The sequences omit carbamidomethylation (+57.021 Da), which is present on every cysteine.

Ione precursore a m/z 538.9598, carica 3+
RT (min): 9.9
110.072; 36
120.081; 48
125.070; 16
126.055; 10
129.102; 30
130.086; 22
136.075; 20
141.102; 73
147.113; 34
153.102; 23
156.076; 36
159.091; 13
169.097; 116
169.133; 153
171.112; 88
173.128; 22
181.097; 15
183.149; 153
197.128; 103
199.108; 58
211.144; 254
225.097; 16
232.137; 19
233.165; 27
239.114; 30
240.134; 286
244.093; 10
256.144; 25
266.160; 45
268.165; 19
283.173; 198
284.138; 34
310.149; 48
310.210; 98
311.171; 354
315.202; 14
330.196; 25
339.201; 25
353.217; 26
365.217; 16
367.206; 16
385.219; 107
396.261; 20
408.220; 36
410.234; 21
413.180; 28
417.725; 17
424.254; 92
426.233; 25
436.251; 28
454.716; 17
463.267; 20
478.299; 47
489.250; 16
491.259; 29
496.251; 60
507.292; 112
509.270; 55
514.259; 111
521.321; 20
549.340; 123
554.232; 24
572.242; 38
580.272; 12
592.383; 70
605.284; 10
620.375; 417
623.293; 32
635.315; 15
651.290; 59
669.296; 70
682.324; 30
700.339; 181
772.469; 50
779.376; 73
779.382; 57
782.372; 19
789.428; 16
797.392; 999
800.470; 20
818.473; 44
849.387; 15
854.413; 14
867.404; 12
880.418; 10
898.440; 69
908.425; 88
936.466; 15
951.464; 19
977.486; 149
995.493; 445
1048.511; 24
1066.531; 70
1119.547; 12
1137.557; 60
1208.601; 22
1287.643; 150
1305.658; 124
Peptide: LPVPAAAPTPWETHK
P(correct): 0.99
Formula: C76H115N19O20
Monoisotopic mass: 1613.8566 Da
Matched intensity: 81%
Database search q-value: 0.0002
Observed mass: 1613.858 Da
Labelled peaks: y6 = 797.392, y8 = 995.493, b7 = 620.375, int. PAAA = 311.171, int. PAA = 240.134, b2 = 211.144, y5 = 700.339, a2 = 183.149, int. PV-CO = 169.133, y12-H2O = 1287.643, y8-H2O = 977.486, y12 = 1305.658, b6 = 549.340, int. PA = 169.097, int. PVPAAA = 507.292, y4 = 514.259, y3 = 385.219, int. PV = 197.128, b3 = 310.210, int. PT-CO = 171.112, int. PA-CO = 141.102, y9 = 1066.531, a7 = 592.383, y7 = 898.440, y10 = 1137.557, y4-H2O = 496.251, int. PWETH = 651.290, int. PT = 199.108, y6-H2O = 779.382, int. PAAAPT = 509.270, b5 = 478.299, y2-H2O = 266.160, b9 = 818.473, int. PAAAP = 408.220, imm H = 110.072, int. PW = 284.138, y1 = 147.113, y5-H2O = 682.324, int. TH = 239.114, y1-H2O = 129.102, int. PVPAA = 436.251, int. PWE = 413.180, int. VPAA = 339.201, int. PW-CO = 256.144, int. WETH = 554.232, y9-H2O = 1048.511, y1-NH3 = 130.086, y11 = 1208.601, b9-H2O = 800.470, int. VPA = 268.165, y3-H2O = 367.206, int. PVPA = 365.217, int. PT-H2O = 181.097, imm W = 159.091, y10-H2O = 1119.547

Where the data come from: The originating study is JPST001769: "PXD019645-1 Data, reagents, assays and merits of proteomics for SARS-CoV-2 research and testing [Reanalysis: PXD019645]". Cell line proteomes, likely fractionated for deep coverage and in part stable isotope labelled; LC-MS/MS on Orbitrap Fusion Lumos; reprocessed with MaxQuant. For digestion, trypsin was used. Acquired on Orbitrap Fusion Lumos.